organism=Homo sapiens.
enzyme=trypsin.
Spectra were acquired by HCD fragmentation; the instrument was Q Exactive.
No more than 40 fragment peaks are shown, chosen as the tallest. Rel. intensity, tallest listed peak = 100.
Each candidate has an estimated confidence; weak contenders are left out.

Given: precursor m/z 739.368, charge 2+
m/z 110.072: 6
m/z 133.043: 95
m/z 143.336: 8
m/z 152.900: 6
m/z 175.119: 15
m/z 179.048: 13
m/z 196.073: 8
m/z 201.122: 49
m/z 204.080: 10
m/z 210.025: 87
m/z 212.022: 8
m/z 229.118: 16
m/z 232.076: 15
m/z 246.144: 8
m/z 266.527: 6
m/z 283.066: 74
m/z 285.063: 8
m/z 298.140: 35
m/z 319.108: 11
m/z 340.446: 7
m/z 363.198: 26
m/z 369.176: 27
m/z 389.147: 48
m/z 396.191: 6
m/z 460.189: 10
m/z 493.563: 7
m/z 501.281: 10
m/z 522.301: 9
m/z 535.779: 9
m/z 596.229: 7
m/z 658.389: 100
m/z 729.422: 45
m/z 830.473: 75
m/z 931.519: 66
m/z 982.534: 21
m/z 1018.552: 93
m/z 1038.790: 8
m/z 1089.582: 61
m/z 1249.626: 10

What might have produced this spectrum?
DLC(+57.02)ASTTAPVVSTR
ID confidence: 0.99

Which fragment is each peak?
133.043 [imm(C(cam))], 175.119 [y1+], 201.122 [a2+], 204.080 [C(+57.02)A-CO internal], 229.118 [b2+], 232.076 [C(+57.02)A internal], 319.108 [C(+57.02)AS internal], 363.198 [y3+], 389.147 [b3+], 460.189 [b4+], 658.389 [y6+], 729.422 [y7+], 830.473 [y8+], 931.519 [y9+], 1018.552 [y10+], 1089.582 [y11+], 1249.626 [y12+]

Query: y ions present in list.
y1, y3, y6, y7, y8, y9, y10, y11 and y12.